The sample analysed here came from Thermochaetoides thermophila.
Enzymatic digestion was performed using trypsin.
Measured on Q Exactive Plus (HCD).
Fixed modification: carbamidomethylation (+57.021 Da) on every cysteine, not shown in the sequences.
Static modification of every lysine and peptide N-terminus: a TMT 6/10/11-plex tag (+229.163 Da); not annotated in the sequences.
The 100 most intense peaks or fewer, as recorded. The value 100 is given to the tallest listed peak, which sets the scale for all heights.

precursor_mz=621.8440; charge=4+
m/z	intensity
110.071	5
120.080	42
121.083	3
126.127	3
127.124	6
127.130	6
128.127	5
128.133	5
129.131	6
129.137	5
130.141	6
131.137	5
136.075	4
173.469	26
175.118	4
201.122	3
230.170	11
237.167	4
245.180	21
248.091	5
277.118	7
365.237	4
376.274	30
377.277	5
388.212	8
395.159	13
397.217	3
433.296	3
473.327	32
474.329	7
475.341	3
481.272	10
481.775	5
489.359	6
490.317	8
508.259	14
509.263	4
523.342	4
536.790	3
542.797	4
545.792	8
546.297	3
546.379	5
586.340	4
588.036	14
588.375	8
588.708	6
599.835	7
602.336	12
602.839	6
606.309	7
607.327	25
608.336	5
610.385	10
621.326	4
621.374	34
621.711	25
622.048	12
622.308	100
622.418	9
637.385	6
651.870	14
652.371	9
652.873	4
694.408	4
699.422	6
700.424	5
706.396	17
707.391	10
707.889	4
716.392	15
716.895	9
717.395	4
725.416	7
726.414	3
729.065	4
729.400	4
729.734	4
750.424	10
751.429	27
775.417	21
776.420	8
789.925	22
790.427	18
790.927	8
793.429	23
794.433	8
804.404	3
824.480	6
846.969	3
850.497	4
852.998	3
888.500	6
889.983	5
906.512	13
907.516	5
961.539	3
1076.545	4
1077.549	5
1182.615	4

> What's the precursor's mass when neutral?
2483.347 Da, i.e. (m/z − 1.00728) × 4.

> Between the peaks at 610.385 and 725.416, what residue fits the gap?
The residue mass of aspartate (D) is 115.027, which matches the gap of 115.031.

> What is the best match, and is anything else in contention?
  YDVVSLFEVLEHVDHPK: 99%

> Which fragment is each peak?
mz,ion
376.274,y1
473.327,y2
237.167,y2++
610.385,y3
725.416,y4
824.480,y5
961.539,y6
481.272,y6++
545.792,y7++
602.336,y8++
651.870,y9++
716.392,y10++
789.925,y11++
889.983,y13++
508.259,b2
607.327,b3
706.396,b4
793.429,b5
906.512,b6
1182.615,b8
536.790,y7-H2O++
775.417,b5-H2O
888.500,b6-H2O
365.237,a1
201.122,int SL
277.118,int FE
110.071,imm. H
120.080,imm. F
136.075,imm. Y
230.170,tag ion
126.127,tag reporter
127.124,tag reporter
127.130,tag reporter
128.127,tag reporter
128.133,tag reporter
129.131,tag reporter
129.137,tag reporter
130.141,tag reporter
131.137,tag reporter
121.083,imm. F isotope
377.277,y1 isotope
474.329,y2 isotope
481.775,y6++ isotope
509.263,b2 isotope
546.297,y7++ isotope
602.839,y8++ isotope
608.336,b3 isotope
652.371,y9++ isotope
652.873,y9++ 2nd isotope
716.895,y10++ isotope
717.395,y10++ 2nd isotope
726.414,y4 isotope
776.420,b5-H2O isotope
790.427,y11++ isotope
790.927,y11++ 2nd isotope
794.433,b5 isotope
907.516,b6 isotope

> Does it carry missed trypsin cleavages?
No.